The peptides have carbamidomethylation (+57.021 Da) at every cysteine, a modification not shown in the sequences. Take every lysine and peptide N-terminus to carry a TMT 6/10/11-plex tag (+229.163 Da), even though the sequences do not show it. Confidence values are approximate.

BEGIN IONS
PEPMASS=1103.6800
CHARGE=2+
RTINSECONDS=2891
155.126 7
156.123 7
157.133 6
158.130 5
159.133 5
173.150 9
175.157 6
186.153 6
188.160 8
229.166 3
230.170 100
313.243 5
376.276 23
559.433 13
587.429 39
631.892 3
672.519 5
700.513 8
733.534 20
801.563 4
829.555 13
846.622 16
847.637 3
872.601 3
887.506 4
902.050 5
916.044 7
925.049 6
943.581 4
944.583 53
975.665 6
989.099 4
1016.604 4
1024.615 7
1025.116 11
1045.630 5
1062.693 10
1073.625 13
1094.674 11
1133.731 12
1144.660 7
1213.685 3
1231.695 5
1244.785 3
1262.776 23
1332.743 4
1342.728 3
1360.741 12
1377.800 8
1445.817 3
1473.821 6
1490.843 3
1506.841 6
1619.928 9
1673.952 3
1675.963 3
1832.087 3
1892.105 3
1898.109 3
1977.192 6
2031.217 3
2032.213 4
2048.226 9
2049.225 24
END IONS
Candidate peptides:
1) ELKDAESEIKK - 70%
2) none of these - 30%
Interpreted peaks: 230.170 cleaved tag, 376.276 y1, 631.892 y7++, 733.534 y2, 801.563 a3, 829.555 b3, 846.622 y3, 916.044 b10++, 944.583 b4, 975.665 y4, 1062.693 y5, 1094.674 parent-H2O++, 1144.660 b6, 1213.685 b7-H2O, 1231.695 b7, 1262.776 y7, 1332.743 a8, 1342.728 b8-H2O, 1360.741 b8, 1377.800 y8, 1473.821 b9

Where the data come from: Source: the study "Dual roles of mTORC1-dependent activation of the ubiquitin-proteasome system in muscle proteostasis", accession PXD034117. Taxonomy: Mus musculus. Experimental condition: material: skeletal muscle. Proteolysis: trypsin. MS used: Q Exactive HF.